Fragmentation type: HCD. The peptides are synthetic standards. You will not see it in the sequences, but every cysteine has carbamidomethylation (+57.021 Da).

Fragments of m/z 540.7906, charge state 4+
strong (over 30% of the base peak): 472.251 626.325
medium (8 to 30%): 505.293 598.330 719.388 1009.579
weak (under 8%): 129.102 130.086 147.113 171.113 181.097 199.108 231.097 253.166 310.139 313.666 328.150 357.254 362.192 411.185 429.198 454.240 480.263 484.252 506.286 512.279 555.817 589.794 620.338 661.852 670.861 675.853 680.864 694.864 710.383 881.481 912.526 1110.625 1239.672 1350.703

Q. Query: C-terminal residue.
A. Lysine, written K.

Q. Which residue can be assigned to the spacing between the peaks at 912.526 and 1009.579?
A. The spacing comes out at 97.053. That corresponds to proline (P), residue mass 97.053.

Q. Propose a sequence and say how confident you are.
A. LRSDPGPPTETPSQRPSPLK
Confidence: secure, 99%

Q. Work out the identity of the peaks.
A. 626.325 b6, 472.251 b4, 1009.579 y9, 719.388 y13^2, 598.330 a6, 505.293 y9^2, 147.113 y1, 171.113 int PT-CO, 512.279 y14^3, 199.108 int PT, 670.861 y12^2, 1110.625 y10, 555.817 y10^2, 129.102 y1-H2O, 310.139 int PTE-H2O, 313.666 b6^2, 429.198 int PTET, 231.097 int TE, 130.086 y1-NH3, 328.150 int PTE, 1239.672 y11, 362.192 b7^2, 181.097 int PT-H2O, 710.383 y13-H2O^2, 620.338 y11^2, 912.526 y8, 661.852 y12-H2O^2, 454.240 b4-H2O, 253.166 b2-NH3

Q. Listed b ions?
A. b4, b6 and b7.

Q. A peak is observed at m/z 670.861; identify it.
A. Assignment for m/z 670.861: y12^2, i.e. the last 12 residues (TETPSQRPSPLK), charge 2+.